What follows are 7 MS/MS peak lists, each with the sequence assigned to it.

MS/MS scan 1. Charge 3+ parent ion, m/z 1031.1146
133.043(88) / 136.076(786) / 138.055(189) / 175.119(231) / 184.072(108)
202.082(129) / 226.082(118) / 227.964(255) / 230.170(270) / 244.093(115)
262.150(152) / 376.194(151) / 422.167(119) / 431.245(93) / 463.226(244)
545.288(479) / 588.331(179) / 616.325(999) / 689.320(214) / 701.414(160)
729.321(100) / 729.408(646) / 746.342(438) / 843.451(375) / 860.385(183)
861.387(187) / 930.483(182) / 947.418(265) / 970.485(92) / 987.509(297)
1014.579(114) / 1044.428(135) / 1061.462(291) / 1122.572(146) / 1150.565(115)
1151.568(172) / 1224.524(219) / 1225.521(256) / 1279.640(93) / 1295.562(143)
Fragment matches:
mz,ion
175.119,y1+
262.150,y2+
376.194,y3+
463.226,y4+
689.320,y6+
746.342,y7+
860.385,y8+
947.418,y9+
1061.462,y10+
1224.524,y11+
1295.562,y12+
431.245,b2+
545.288,b3+
616.325,b4+
729.408,b5+
843.451,b6+
930.483,b7+
987.509,b8+
1150.565,b9+
729.321,y7-NH3+
1044.428,y10-NH3+
970.485,b8-NH3+
588.331,a4+
701.414,a5+
1122.572,a9+
184.072,internal-NS-H2O
202.082,internal-NS
244.093,internal-QD
422.167,internal-NSGY
133.043,immonium C(cam)
136.076,immonium Y
230.170,cleaved tag
861.387,y8+ isotope
1225.521,y11+ isotope
Assignment: (+229.16)-SNNAINSGYQDENC(+57.02)AYNSNGPESNSR
Probability correct: 99%
Monoisotopic mass: 3090.3172 Da

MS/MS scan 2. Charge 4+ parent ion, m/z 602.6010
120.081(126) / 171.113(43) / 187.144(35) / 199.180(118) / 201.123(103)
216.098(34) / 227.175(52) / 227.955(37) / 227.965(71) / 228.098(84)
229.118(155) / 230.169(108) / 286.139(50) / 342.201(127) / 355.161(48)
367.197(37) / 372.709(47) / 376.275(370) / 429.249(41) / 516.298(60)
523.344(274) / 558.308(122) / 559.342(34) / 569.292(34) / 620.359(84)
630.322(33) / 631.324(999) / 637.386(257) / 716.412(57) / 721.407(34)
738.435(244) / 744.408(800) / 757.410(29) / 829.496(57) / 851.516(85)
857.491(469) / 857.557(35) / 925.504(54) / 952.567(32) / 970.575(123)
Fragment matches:
mz,ion
376.275,y1+
523.344,y2+
637.386,y3+
738.435,y4+
851.516,y5+
952.567,y6+
516.298,b4+
631.324,b5+
744.408,b6+
857.491,b7+
970.575,b8+
620.359,y3-NH3+
721.407,y4-NH3+
716.412,a6+
829.496,a7+
171.113,internal-LG
199.180,internal-LI-CO
201.123,internal-DL-CO
216.098,internal-TN
227.175,internal-LI
229.118,internal-DL
286.139,internal-GDL
342.201,internal-DLI
120.081,immonium F
230.169,cleaved tag
Assignment: (+229.16)-AASGDLIIIDLGSTLTNFK(+229.16)
Probability correct: 99%
Monoisotopic mass: 2406.3776 Da

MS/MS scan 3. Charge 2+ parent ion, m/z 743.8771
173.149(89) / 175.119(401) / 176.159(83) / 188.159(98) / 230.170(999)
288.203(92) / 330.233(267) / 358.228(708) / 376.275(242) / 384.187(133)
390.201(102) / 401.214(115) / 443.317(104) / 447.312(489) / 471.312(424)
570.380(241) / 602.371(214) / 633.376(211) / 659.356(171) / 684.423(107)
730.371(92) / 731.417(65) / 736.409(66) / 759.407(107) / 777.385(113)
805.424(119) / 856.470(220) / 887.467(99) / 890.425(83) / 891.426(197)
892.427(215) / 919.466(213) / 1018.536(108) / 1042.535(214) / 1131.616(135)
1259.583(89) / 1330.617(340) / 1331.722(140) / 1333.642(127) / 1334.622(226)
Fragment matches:
mz,ion
175.119,y1+
401.214,y3+
390.201,b1+
890.425,b6+
384.187,y3-NH3+
230.170,cleaved tag
Assignment: (+229.16)-C(+57.02)LSGENPVPER
Probability correct: 90%
Monoisotopic mass: 1485.7449 Da

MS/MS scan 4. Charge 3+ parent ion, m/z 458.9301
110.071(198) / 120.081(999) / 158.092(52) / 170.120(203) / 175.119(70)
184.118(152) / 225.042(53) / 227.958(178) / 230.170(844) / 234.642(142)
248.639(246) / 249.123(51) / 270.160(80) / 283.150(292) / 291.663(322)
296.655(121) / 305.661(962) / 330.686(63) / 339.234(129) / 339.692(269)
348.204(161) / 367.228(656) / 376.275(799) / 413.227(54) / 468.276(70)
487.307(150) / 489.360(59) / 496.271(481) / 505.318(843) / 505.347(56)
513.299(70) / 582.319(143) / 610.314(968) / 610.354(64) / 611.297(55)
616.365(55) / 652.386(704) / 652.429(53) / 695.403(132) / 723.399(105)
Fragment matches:
mz,ion
376.275,y1+
505.318,y2+
652.386,y3+
367.228,b1+
184.118,b1++
496.271,b2+
248.639,b2++
610.314,b3+
305.661,b3++
723.399,b4+
487.307,y2-H2O+
296.655,b3-H2O++
339.234,a1+
468.276,a2+
582.319,a3+
695.403,a4+
110.071,immonium H
120.081,immonium F
230.170,cleaved tag
Assignment: (+229.16)-HENIFEK(+229.16)
Probability correct: 99%
Monoisotopic mass: 1373.7709 Da; Source protein: Isoleucine--tRNA ligase, cytoplasmic (IleRS, Q8MSW0)

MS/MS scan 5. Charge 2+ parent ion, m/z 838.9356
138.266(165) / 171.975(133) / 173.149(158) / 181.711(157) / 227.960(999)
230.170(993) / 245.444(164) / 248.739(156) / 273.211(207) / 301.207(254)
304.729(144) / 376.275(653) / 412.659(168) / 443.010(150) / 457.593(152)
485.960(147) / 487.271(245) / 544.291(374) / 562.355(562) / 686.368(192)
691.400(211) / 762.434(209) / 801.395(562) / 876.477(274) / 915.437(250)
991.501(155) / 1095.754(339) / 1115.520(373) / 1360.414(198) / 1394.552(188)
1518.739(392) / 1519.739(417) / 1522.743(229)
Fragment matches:
mz,ion
376.275,y1+
562.355,y2+
691.400,y3+
762.434,y4+
876.477,y5+
991.501,y6+
301.207,b1+
487.271,b3+
544.291,b4+
686.368,b6+
801.395,b7+
915.437,b8+
1115.520,b10+
273.211,a1+
230.170,cleaved tag
Assignment: (+229.16)-AGEGAADNAEWK(+229.16)
Probability correct: 99%
Monoisotopic mass: 1675.8571 Da

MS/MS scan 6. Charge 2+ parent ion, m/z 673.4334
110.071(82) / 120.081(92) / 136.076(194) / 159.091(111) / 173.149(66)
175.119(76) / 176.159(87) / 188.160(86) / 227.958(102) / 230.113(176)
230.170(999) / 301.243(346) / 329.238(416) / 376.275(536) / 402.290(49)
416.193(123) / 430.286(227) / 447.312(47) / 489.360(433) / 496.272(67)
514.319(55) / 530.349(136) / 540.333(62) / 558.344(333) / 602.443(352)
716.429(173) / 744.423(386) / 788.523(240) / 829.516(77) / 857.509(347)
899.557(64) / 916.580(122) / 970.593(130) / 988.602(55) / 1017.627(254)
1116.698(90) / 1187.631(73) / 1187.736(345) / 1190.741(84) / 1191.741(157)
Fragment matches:
mz,ion
376.275,y1+
489.360,y2+
602.443,y3+
788.523,y4+
916.580,y5+
1017.627,y6+
329.238,b1+
430.286,b2+
558.344,b3+
744.423,b4+
857.509,b5+
970.593,b6+
899.557,y5-NH3+
540.333,b3-H2O+
301.243,a1+
402.290,a2+
530.349,a3+
716.429,a4+
829.516,a5+
230.113,internal-TQ
416.193,internal-TQW
159.091,immonium W
230.170,cleaved tag
Assignment: (+229.16)-VTQWILK(+229.16)
Probability correct: 99%
Monoisotopic mass: 1344.8535 Da; Source protein: Apolipophorins (apolpp, Q9V496)

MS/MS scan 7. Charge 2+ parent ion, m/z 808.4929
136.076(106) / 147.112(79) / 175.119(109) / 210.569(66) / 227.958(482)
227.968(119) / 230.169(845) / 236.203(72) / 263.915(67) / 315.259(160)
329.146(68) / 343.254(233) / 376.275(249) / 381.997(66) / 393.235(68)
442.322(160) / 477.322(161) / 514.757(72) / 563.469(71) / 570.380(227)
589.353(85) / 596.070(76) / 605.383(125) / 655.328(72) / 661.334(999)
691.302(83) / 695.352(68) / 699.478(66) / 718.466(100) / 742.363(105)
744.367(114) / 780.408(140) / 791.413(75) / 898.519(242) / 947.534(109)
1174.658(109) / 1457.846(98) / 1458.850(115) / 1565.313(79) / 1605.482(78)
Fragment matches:
mz,ion
376.275,y1+
477.322,y2+
605.383,y3+
718.466,y4+
947.534,y6+
1174.658,y8+
343.254,b1+
442.322,b2+
570.380,b3+
898.519,b6+
315.259,a1+
329.146,internal-VND
230.169,cleaved tag
Assignment: (+229.16)-LVQVNDIQTK(+229.16)
Probability correct: 99%
Monoisotopic mass: 1614.9711 Da; Source protein: Dual E2 ubiquitin-conjugating enzyme/E3 ubiquitin-protein ligase BIRC6 (Bruce, A0A0B4KG50)

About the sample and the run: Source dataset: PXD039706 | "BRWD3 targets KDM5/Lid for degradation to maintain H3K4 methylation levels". Organism: Drosophila melanogaster. Conditions of this sample: material: embryos; time: 18-24 h after egg laying; extract: anti-HA immunoprecipitation; mixed conditions: BRWD3-HA IP and Oregon-R control IP, 3 replicates each. The digesting enzyme was trypsin. The instrument was Orbitrap Fusion, and the fragmentation method was HCD.